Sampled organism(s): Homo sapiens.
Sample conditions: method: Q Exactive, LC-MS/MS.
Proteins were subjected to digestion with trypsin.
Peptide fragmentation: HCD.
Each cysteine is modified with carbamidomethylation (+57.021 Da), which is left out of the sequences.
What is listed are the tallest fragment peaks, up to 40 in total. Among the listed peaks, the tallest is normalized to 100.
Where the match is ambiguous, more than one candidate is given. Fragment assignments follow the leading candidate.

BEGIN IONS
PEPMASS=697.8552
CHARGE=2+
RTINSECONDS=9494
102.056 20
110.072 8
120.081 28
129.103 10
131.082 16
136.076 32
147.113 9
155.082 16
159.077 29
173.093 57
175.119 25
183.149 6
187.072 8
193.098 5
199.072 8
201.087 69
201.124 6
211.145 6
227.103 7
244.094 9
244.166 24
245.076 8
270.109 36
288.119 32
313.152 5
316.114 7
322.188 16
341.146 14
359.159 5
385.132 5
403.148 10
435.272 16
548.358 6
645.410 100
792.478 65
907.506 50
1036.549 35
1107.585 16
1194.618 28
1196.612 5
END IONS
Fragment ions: immonium E = 102.056; immonium F = 120.081; internal SA-CO = 131.082; internal SA = 159.077; a(2)+ = 173.093; y(1)+ = 175.119; internal PI-CO = 183.149; b(2)+ = 201.087; internal PI = 211.145; internal ED = 245.076; b(3)-H2O+ = 270.109; b(3)+ = 288.119; internal AED = 316.114; y(2)+ = 322.188; b(4)-H2O+ = 341.146; b(4)+ = 359.159; internal SAED = 403.148; y(3)+ = 435.272; y(4)+ = 548.358; y(5)+ = 645.410; y(6)+ = 792.478; y(7)+ = 907.506; y(8)+ = 1036.549; y(9)+ = 1107.585; y(10)+ = 1194.618
Peptide: AESAEDFPILFR 0.99
Modifications: none | Molecular formula: C64H95N15O20 | Monoisotopic mass: 1393.6878 Da | Precursor error: +5.8 ppm | Intensity explained: 82% | Bonds covered: 10 of 11 | Organism: Homo sapiens | Observed mass: 1393.696 Da | Residues the ladder does not order: A1-E2